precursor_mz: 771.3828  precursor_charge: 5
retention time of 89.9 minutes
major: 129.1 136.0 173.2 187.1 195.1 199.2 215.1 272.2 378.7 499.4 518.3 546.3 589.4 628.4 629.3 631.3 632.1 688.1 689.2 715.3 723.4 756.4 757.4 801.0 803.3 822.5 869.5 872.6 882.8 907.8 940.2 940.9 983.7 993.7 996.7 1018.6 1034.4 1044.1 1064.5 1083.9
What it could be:
* LLGHWEDSAHDLAIACKLDYDEDASTLLKEVQPR as its M+1 isotope, high
Modifications: none
Calculated monoisotopic mass: 3850.8836 Da
Cleavages seen: 11 of 33
Protein match: MGC78939 protein (st13.S, Q6DEC8)
Neutral mass: 3851.878 Da (M+1 peak)
Order taken from the database: L1-D11, I14-K17, L18-Y20, D21-S25, T26-L27, V31-Q32, P33-R34
Fragment ions: 136.0 imm. Y | 199.2 a2+ | 272.2 y2+ | 499.4 y4+ | 589.4 b5-H2O+ | 628.4 y5+ | 631.3 b11++ | 688.1 b12++ | 723.4 b13++ | 756.4 y6+ | 801.0 y14++ | 803.3 y21+++ | 869.5 y7+ | 996.7 y17++ | 1083.9 y9+

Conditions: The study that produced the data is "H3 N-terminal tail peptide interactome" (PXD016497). The sample is from Xenopus laevis. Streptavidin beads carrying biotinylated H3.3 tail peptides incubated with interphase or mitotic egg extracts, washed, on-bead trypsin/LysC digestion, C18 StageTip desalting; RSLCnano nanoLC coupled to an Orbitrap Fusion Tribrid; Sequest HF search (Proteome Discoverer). Recorded for this sample: material: egg extract; extract: biotinylated H3.3 N-terminal tail peptide pull-down, streptavidin beads. Digestion of the proteins employed trypsin. Ion dissociation was performed by HCD. Fragment masses are of low resolution, good to about 0.5 m/z.